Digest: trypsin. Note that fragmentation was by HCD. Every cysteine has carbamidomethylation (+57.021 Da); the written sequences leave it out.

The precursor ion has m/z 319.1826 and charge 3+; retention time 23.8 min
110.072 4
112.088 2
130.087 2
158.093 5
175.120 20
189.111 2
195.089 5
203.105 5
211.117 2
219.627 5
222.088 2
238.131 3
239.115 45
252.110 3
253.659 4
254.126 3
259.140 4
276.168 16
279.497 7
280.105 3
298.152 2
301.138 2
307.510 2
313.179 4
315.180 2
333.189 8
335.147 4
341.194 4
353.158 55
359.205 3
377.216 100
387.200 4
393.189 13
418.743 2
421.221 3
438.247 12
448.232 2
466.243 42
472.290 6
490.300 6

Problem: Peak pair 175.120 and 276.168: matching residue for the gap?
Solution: Difference 101.048, in line with threonine (T) (residue mass 101.048).

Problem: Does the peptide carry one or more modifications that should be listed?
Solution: No, none to report.

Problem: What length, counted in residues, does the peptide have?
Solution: 8 amino acid residues.

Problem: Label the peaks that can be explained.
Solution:
| m/z | ion |
|---|---|
| 175.120 | y1 |
| 276.168 | y2 |
| 377.216 | y3 |
| 189.111 | y3++ |
| 490.300 | y4 |
| 239.115 | b2 |
| 353.158 | b3 |
| 466.243 | b4 |
| 158.093 | y1-NH3 |
| 259.140 | y2-NH3 |
| 359.205 | y3-H2O |
| 472.290 | y4-H2O |
| 418.743 | y7-H2O++ |
| 335.147 | b3-H2O |
| 448.232 | b4-H2O |
| 211.117 | a2 |
| 438.247 | a4 |
| 313.179 | precursor-H2O+++ |
| 203.105 | int(TT) |
| 252.110 | int(HN) |
| 110.072 | imm. H |
| 112.088 | imm. R-NH3 |

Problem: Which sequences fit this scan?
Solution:
  THNLLTTR	confident

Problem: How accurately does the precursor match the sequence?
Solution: The calculated m/z comes out at 319.1822, for an error of +1.3 ppm.

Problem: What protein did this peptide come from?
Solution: Diacylglycerol O-acyltransferase 2 (DGAT2, Q96PD7), residues 147 to 154.

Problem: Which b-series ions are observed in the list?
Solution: b2, b3 and b4.